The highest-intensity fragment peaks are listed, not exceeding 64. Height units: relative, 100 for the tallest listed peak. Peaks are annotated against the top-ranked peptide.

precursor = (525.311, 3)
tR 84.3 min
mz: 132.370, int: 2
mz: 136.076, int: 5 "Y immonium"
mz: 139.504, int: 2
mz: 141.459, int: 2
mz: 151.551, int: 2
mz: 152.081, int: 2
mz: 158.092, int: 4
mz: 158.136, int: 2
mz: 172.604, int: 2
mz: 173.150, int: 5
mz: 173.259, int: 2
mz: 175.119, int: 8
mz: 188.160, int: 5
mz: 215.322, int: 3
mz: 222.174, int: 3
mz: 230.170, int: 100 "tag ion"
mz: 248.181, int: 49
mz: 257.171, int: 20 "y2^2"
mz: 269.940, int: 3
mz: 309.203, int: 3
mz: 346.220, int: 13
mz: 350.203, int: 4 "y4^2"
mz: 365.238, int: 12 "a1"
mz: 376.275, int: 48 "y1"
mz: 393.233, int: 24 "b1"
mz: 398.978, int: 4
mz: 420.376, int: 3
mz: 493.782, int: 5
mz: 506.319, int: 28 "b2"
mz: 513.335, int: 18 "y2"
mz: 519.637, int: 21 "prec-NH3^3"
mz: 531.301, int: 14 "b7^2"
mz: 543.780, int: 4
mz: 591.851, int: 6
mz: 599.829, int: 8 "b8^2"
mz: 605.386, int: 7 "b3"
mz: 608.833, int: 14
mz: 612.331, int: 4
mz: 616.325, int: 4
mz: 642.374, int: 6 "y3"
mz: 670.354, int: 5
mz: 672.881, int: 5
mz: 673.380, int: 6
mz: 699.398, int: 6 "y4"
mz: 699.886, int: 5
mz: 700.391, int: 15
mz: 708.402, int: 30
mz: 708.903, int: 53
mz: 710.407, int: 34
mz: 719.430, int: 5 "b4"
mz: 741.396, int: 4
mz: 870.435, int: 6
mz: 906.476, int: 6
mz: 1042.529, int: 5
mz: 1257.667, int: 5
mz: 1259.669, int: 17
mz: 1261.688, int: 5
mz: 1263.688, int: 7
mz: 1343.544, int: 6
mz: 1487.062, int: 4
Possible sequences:
1. [+229.1629]-YIVNRGEHK[+229.1629] 99%
Modifications: a TMT 6/10/11-plex tag on the N-terminus and a TMT 6/10/11-plex tag on K9 | Explained intensity: 46% | Backbone bonds with an ion: 8 of 8 | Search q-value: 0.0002 | Protein match: STE20/SPS1-related proline-alanine-rich protein kinase (STK39, Q9UEW8) | Taxon: Homo sapiens

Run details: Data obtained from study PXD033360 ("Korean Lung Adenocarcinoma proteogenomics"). Material from Homo sapiens was analysed. Conditions of this sample: material: lung tissue; clinical group: never-smoker lung adenocarcinoma without EGFR or ALK alteration; extract: tryptic peptides, high-pH reversed-phase fraction, global proteome; fraction: 10. Protease: trypsin. These are HCD spectra acquired on Q Exactive.